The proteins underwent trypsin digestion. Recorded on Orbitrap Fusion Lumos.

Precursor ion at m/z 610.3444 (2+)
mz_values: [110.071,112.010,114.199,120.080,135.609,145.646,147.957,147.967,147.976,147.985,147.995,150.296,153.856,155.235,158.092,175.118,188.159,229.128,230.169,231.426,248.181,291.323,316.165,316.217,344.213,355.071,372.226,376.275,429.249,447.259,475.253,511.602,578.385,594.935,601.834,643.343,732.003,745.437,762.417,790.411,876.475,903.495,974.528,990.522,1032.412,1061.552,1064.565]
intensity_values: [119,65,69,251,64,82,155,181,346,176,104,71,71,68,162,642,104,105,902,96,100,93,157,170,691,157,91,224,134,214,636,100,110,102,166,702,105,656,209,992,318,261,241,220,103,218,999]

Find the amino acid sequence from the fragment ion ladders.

Since the precursor at m/z 610.3444 has charge 2+, its neutral mass is 1218.674 Da.

Take water plus a proton (19.018) as the start and read the y series from the C-terminus:
y1 175.118: +156.100 = R
y(n) 745.437: +570.319 = an unread stretch
y(n) 876.475: +131.038 = M
What remains between the final y ion and the whole peptide (MH+)? 343.21 = N with the terminal +229.16

b series read N-terminus first; origin at a proton (1.007):
b1 344.213: +343.206 = N with the terminal +229.16
b2 475.253: +131.040 = M
b4 643.343: +168.090 = a gap consistent with A + P
b5 790.411: +147.068 = F
b6 903.495: +113.084 = L/I
b7 974.528: +71.033 = A
Subtract the last b ion from the whole peptide (MH+, less water): 227.14 = a gap consistent with A + R, or L/I + N, or Q + V

From b 974.528, y 175.118 and the neutral mass: 71.04 = A

Reading, N- to C-terminus: [TMT6plex]-NM[168.090 Da]FLAAR (unresolved stretches are given as masses). Leu and Ile weigh the same, so both are written L.

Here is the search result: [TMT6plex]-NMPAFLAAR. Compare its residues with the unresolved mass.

168.090: PA, 168.090 by calculation
The whole peptide comes to 1218.675 Da, against 1218.674 measured.

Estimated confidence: near certain, 99%
What each peak is:
* 175.118 = y1
* 745.437 = y7
* 876.475 = y8
* 344.213 = b1
* 475.253 = b2
* 643.343 = b4
* 790.411 = b5
* 903.495 = b6
* 974.528 = b7
* 158.092 = y1-NH3
* 229.128 = y2-NH3
* 316.217 = a1
* 447.259 = a2
* 762.417 = a5
* 601.834 = precursor-NH3²⁺
* 316.165 = int PAF
* 429.249 = int PAFL
* 120.080 = immonium F
* 230.169 = cleaved tag